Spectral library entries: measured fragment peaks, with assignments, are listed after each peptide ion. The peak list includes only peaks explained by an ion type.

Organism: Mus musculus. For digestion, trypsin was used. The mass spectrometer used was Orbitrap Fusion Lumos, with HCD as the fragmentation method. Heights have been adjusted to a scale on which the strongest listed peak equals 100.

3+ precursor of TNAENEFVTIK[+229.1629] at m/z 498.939
	120.081 / 40 Imm-F
	173.129 / 1 internal VT-CO
	186.088 / 2 internal NA
	199.072 / 2 b2-NH3
	201.088 / 2 internal AE
	201.124 / 2 internal VT
	216.098 / 12 b2
	226.083 / 5 internal EN-H2O
	230.171 / 11 cleaved tag
	244.093 / 8 internal EN
	270.109 / 2 b3-NH3
	287.136 / 7 b3
	315.131 / 5 internal NAE
	355.126 / 3 internal ENE-H2O
	359.251 / 2 y1-NH3
	373.137 / 3 internal ENE
	373.153 / 2 internal NEF-H2O
	376.277 / 100 y1
	391.163 / 5 internal NEF
	398.169 / 2 b4-H2O
	399.152 / 3 b4-NH3
	416.179 / 5 b4
	444.174 / 4 internal AENE
	489.361 / 44 y2
	512.212 / 2 b5-H2O
	513.196 / 4 b5-NH3
	530.223 / 4 b5
	572.399 / 3 y3-H2O
	590.409 / 72 y3
	641.255 / 4 b6-H2O
	642.239 / 6 b6-NH3
	659.265 / 11 b6
	671.468 / 4 y4-H2O
	689.478 / 11 y4
	789.308 / 2 b7-NH3
	806.334 / 1 b7
	818.536 / 1 y5-H2O
Probability: 99%

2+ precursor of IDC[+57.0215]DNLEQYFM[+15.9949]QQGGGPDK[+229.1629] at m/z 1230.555
	120.081 / 4 Imm-F
	133.043 / 8 Imm-C(cam)
	136.076 / 5 Imm-Y
	200.139 / 5 internal NL-CO
	228.134 / 7 internal NL
	229.118 / 5 b2
	230.077 / 8 internal DN
	230.170 / 40 cleaved tag
	276.065 / 24 internal DC[+57.0215]
	276.102 / 5 internal M[+15.9949]Q
	343.161 / 9 internal DNL
	376.276 / 100 y1
	389.149 / 4 b3
	390.108 / 21 internal C[+57.0215]DN
	391.092 / 13 internal DC[+57.0215]D
	458.171 / 5 internal YFM[+15.9949]
	491.303 / 6 y2
	503.192 / 9 internal C[+57.0215]DNL
	504.176 / 7 b4
	505.135 / 13 internal DC[+57.0215]DN
	588.355 / 43 y3
	600.209 / 4 b5-H2O
	601.193 / 13 b5-NH3
	618.219 / 25 b5
	645.377 / 39 y4
	702.398 / 31 y5
	731.302 / 5 b6
	759.420 / 81 y6
	869.467 / 5 y7-H2O
	870.454 / 19 y7-NH3
	887.478 / 25 y7
	997.524 / 4 y8-H2O
	998.512 / 20 y8-NH3
	1015.536 / 15 y8
	1098.573 / 23 y9-CH4SO
	1162.572 / 4 y9
	1163.574 / 5 y9 iso1
	1245.641 / 26 y10-CH4SO
	1246.644 / 31 y10-CH4SO iso1
	1408.704 / 12 y11-CH4SO
	1409.707 / 19 y11-CH4SO iso1
Probability: 99%

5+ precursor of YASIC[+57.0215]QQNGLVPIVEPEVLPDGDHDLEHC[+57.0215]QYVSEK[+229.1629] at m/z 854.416
	136.076 / 10 Imm-Y
	183.149 / 65 internal PI-CO
	199.108 / 11 internal EP-CO
	201.123 / 6 internal SI
	207.113 / 9 a2
	211.144 / 55 internal PI
	227.103 / 41 internal EP
	229.118 / 10 internal VE
	230.170 / 10 cleaved tag
	235.108 / 9 b2
	289.097 / 10 internal C[+57.0215]Q
	304.129 / 7 b3-H2O
	310.213 / 27 internal LVP
	322.140 / 5 b3
	326.171 / 49 internal VEP
	376.276 / 19 y1
	417.155 / 6 internal C[+57.0215]QQ
	439.255 / 38 internal PIVE
	455.214 / 5 internal VEPE
	505.319 / 12 y2
	592.351 / 60 y3
	637.221 / 13 internal PDGDHD
	665.351 / 6 internal PIVEPE
	691.419 / 32 y4
	719.995 / 5 y16+++
	887.425 / 22 y12++
	973.449 / 21 y14++
	982.540 / 16 y6
	1004.425 / 6 b9-H2O
	1005.417 / 7 b9-NH3
	1022.436 / 26 b9
	1030.962 / 7 y15++
	1070.483 / 10 y16-H2O++
	1070.984 / 16 y16-NH3++
	1079.489 / 65 y16++
	1079.990 / 100 y16++ iso1
	1117.510 / 5 b10-H2O
	1118.501 / 5 b10-NH3
	1127.527 / 5 y17-NH3++
	1135.519 / 8 b10
	1136.031 / 14 y17++
	1136.530 / 28 y17++ iso1
	1142.570 / 24 y7
	1185.564 / 5 y18++
	1279.630 / 21 y8
	1298.612 / 17 y20++
	1299.113 / 33 y20++ iso1
	1408.671 / 9 y9
	1521.756 / 8 y10
Probability: 99%

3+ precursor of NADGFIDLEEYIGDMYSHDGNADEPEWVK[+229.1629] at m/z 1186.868
	120.081 / 30 Imm-F
	136.075 / 8 Imm-Y
	158.092 / 13 a2
	169.061 / 9 b2-NH3
	186.087 / 25 b2
	201.123 / 8 internal ID-CO
	225.098 / 6 internal SH
	227.102 / 6 internal EP
	229.118 / 10 internal ID
	230.170 / 26 cleaved tag
	253.093 / 7 internal HD
	259.092 / 8 internal EE
	283.104 / 7 b3-H2O
	284.088 / 6 b3-NH3
	301.114 / 9 b3
	320.124 / 16 internal DGF
	340.125 / 6 b4-H2O
	341.109 / 9 b4-NH3
	358.135 / 15 b4
	358.161 / 9 internal DLE
	372.177 / 6 internal LEE
	376.187 / 6 internal FID
	376.275 / 76 y1
	433.208 / 6 internal DGFI
	475.344 / 35 y2
	477.209 / 12 a5
	487.204 / 12 internal DLEE
	488.178 / 10 b5-NH3
	505.204 / 18 b5
	661.423 / 34 y3
	716.291 / 6 b7-NH3
	813.392 / 9 y12++
	856.909 / 7 y13++
	887.518 / 100 y5
	998.550 / 15 y6-H2O
	1016.561 / 34 y6
	1131.588 / 18 y7
	1146.529 / 6 y18++
	1202.625 / 13 y8
	1373.693 / 21 y10
	1488.720 / 20 y11
	1625.778 / 7 y12
	1712.812 / 10 y13
Probability: 99%